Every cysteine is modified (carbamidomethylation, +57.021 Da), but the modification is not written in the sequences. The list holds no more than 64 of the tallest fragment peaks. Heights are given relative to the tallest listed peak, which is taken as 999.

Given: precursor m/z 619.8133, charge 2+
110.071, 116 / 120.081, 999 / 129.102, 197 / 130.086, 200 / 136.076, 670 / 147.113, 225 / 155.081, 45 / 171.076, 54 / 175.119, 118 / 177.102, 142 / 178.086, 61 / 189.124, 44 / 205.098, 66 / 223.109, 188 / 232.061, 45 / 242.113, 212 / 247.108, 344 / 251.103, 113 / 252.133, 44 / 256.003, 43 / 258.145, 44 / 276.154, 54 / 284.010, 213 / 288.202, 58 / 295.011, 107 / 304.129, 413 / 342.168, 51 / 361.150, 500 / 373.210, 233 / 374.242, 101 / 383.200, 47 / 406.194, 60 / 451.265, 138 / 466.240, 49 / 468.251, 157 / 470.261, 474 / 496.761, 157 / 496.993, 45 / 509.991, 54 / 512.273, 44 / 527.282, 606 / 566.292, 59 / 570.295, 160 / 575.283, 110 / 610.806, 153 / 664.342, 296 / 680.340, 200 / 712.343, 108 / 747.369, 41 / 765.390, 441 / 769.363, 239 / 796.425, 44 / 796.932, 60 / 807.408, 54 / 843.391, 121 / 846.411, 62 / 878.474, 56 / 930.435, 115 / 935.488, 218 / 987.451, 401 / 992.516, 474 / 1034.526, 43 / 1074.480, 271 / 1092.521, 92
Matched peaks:
imm. F	120.081
y5	527.282
b4	361.150
y10	992.516
y4	470.261
y7	765.390
b3	304.129
b2	247.108
y6	664.342
b8	769.363
y3	373.210
y1	147.113
y9	935.488
y1-NH3	130.086
y1-H2O	129.102
y11++	570.295
y9++	468.251
y10++	496.761
precursor-H2O++	610.806
internal FG-CO	177.102
imm. H	110.071
b6	575.283
b7	712.343
b11	1092.521
internal FG	205.098
y8	878.474
y2	276.154
y7++	383.200
internal GP	155.081
y2-H2O	258.145
internal GPP	252.133
What it could be:
#1 [+42.0106]-GFGGITHGPPEK (secure, 99%)
PTMs: acetylation on the N-terminus | Molecular formula: C56H83N15O17 | Calculated monoisotopic mass: 1237.6091 Da | Mass error: +2.3 ppm | Explained intensity: 65% | From protein: Very long-chain specific acyl-CoA dehydrogenase, mitochondrial (ACADVL, P49748) | Protein positions: 287-298 | Precursor neutral mass: 1237.612 Da | Residues the ladder does not order: none

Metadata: This one is from Homo sapiens. Proteolysis was carried out with trypsin. Dissociation method: HCD.